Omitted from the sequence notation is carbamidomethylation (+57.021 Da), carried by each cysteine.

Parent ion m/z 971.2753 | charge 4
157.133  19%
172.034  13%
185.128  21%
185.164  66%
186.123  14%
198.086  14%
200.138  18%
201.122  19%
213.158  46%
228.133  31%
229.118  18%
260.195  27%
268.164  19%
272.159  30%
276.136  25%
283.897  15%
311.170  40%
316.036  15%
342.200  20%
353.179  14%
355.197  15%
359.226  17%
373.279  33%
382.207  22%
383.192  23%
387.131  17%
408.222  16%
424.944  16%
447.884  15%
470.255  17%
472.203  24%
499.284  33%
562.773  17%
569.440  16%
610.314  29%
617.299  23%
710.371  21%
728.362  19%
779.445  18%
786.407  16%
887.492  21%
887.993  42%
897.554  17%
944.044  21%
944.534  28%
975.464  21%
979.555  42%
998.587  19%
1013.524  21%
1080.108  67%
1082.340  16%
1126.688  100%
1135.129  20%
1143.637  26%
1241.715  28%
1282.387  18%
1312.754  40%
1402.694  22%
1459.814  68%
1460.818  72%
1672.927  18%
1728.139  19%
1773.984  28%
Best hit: IVEQM(+15.99)KPAVNLDELQSIAITNVFADGLREQGILLK (confidence 0.90)
Elemental formula: C172H289N45O54S
Calculated mass: 3881.0972 Da
Backbone bonds with an ion: 14 of 34
Source protein: DUF4168 domain-containing protein (Fjoh_4943, A5FA26)
Taxon: Flavobacterium johnsoniae
Neutral mass: 3881.072 Da
Annotated peaks: y2 (260.195), y3 (373.279), y10 (1126.688), y11 (1241.715), y12 (1312.754), y13 (1459.814), y15 (1672.927), y16 (1773.984), y16++ (887.492), y18++ (979.555), y21++ (1143.637), b2 (213.158), b3 (342.200), b4 (470.255), b5 (617.299), y21-NH3++ (1135.129), b6-NH3 (728.362), a2 (185.164), PAV internal (268.164), SIA internal (272.159), PAVN internal (382.207), NLDE internal (472.203), PAVNLD internal (610.314), y16++ M+1 (887.993), y13 M+1 (1460.818)

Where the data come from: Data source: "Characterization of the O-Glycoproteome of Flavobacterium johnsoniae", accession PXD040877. Organism of origin: Flavobacterium johnsoniae UW101. Sample conditions: strain: UW101; material: soluble fraction; extract: SDS-PAGE gel bands, trypsin digest. The peptides come from proteins digested with trypsin. Instrument = Orbitrap Fusion Lumos.